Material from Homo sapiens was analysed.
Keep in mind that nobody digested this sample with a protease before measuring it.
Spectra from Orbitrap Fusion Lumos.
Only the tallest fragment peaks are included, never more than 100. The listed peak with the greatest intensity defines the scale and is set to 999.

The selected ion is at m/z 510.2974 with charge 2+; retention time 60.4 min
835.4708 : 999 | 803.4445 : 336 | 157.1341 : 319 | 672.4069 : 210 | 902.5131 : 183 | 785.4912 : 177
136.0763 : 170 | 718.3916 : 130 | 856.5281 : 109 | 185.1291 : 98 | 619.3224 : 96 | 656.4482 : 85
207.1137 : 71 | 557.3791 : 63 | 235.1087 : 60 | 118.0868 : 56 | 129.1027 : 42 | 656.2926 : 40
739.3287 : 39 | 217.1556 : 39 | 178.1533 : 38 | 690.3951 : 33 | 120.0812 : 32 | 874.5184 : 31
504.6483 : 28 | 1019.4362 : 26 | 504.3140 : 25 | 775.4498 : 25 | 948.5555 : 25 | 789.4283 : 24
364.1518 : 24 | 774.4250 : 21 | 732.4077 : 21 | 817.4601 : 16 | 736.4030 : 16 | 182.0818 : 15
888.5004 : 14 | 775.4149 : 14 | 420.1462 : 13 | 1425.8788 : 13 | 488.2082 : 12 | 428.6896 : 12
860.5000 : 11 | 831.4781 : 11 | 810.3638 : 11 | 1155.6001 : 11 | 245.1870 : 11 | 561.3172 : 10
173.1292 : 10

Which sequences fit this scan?
ALYGRLEVV, near certain

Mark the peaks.
- y1 +V, 118.0868
- y2 +V, 217.1556
- y6, 672.4069
- y7 +Y, 835.4708
- y8 +L, 948.5555
- b2 +AL, 185.1291
- b5 +YGR, 561.3172
- b7 +LE, 803.4445
- b8 +V, 902.5131
- y7-18, 817.4601
- a2, 157.1341
- a7, 775.4498
- a8, 874.5184
- imm(Y), 136.0763

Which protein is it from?
Ankyrin repeat and SAM domain-containing protein 1A (ANKS1A, Q92625), residues 190 to 198.

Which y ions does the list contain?
y1, y2, y6, y7 and y8.

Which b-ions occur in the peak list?
b2, b5, b7 and b8.